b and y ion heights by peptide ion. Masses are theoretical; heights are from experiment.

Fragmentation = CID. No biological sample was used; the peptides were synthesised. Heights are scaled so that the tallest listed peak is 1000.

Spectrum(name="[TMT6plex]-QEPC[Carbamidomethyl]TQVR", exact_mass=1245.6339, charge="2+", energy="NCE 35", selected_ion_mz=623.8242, ions={274.187: (20, "y2"), 358.229: (250, "b1"), 402.246: (40, "y3"), 487.271: (840, "b2"), 503.294: (50, "y4"), 584.324: (60, "b3"), 663.324: (10, "y5"), 744.355: (160, "b4"), 760.377: (1000, "y6"), 845.402: (90, "b5"), 889.420: (260, "y7"), 973.461: (200, "b6"), 1072.529: (140, "b7")})

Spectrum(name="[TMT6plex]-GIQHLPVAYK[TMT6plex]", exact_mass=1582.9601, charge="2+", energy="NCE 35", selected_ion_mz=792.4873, ions={287.192: (30, "b1"), 376.276: (210, "y1"), 400.276: (120, "b2"), 523.321: (20, "b8 2+"), 528.334: (220, "b3"), 528.824: (60, "y7 2+"), 539.339: (190, "y2"), 592.853: (30, "y8 2+"), 604.853: (30, "b9 2+"), 610.376: (220, "y3"), 665.393: (550, "b4"), 709.445: (40, "y4"), 778.477: (720, "b5"), 806.497: (1000, "y5"), 875.530: (30, "b6"), 919.581: (220, "y6"), 974.598: (60, "b7"), 1045.636: (50, "b8"), 1056.640: (100, "y7"), 1184.699: (50, "y8"), 1208.699: (40, "b9"), 1297.783: (10, "y9")})

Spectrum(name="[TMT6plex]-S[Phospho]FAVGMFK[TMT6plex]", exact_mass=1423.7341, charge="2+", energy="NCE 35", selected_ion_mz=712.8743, ions={356.207: (20, "y4 2+"), 376.276: (1000, "y1"), 397.169: (270, "b1"), 405.741: (20, "y5 2+"), 441.259: (110, "y6 2+"), 523.344: (670, "y2"), 544.237: (120, "b2"), 615.274: (950, "b3"), 654.385: (540, "y3"), 771.364: (200, "b5"), 810.474: (590, "y5"), 881.512: (510, "y6"), 902.404: (220, "b6"), 1028.580: (860, "y7"), 1049.473: (240, "b7")})

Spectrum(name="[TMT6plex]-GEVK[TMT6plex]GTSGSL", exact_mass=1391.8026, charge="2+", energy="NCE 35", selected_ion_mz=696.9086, ions={287.192: (60, "b1"), 416.234: (360, "b2"), 464.235: (10, "y5"), 465.295: (130, "b5 2+"), 515.303: (490, "b3"), 521.257: (10, "y6"), 559.335: (430, "b7 2+"), 587.845: (480, "b8 2+"), 631.361: (1000, "b9 2+"), 872.561: (110, "b4"), 878.514: (260, "y7"), 929.582: (30, "b5"), 977.583: (290, "y8"), 1030.630: (30, "b6"), 1106.625: (80, "y9"), 1117.662: (10, "b7"), 1174.683: (10, "b8")})

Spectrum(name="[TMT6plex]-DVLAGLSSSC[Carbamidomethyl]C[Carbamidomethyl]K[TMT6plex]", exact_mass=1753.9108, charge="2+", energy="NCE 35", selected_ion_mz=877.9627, ions={345.197: (630, "b1"), 376.276: (100, "y1"), 444.266: (620, "b2"), 536.306: (150, "y2"), 557.350: (870, "b3"), 628.387: (700, "b4"), 685.408: (640, "b5"), 696.337: (180, "y3"), 783.369: (300, "y4"), 798.492: (600, "b6"), 870.401: (260, "y5"), 885.524: (100, "b7"), 957.433: (1000, "y6"), 972.556: (80, "b8"), 1059.588: (50, "b9"), 1070.517: (240, "y7"), 1127.539: (990, "y8"), 1198.576: (770, "y9"), 1219.619: (30, "b10"), 1311.660: (440, "y10"), 1379.650: (40, "b11"), 1410.728: (210, "y11")})

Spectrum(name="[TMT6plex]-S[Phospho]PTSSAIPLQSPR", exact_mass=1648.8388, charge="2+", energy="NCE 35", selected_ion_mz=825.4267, ions={272.172: (20, "y2"), 359.204: (70, "y3"), 397.169: (500, "b1"), 487.262: (30, "y4"), 494.221: (10, "b2"), 528.296: (10, "y10 2+"), 578.820: (40, "y11 2+"), 600.346: (40, "y5"), 627.346: (10, "y12 2+"), 682.301: (50, "b4"), 697.399: (940, "y6"), 769.333: (30, "b5"), 810.483: (160, "y7"), 840.370: (50, "b6"), 881.520: (160, "y8"), 953.454: (560, "b7"), 968.552: (190, "y9"), 1055.584: (150, "y10"), 1156.632: (20, "y11"), 1163.591: (40, "b9"), 1253.685: (1000, "y12"), 1291.650: (50, "b10"), 1378.682: (50, "b11"), 1475.734: (60, "b12")})

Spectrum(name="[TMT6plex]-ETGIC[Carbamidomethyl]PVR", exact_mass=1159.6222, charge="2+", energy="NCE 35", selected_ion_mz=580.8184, ions={175.119: (170, "y1"), 274.187: (10, "y2"), 359.213: (350, "b1"), 371.240: (140, "y3"), 460.260: (130, "b2"), 517.282: (230, "b3"), 531.271: (140, "y4"), 630.366: (570, "b4"), 644.355: (60, "y5"), 701.376: (240, "y6"), 790.397: (1000, "b5"), 802.424: (620, "y7"), 887.449: (60, "b6"), 986.518: (490, "b7")})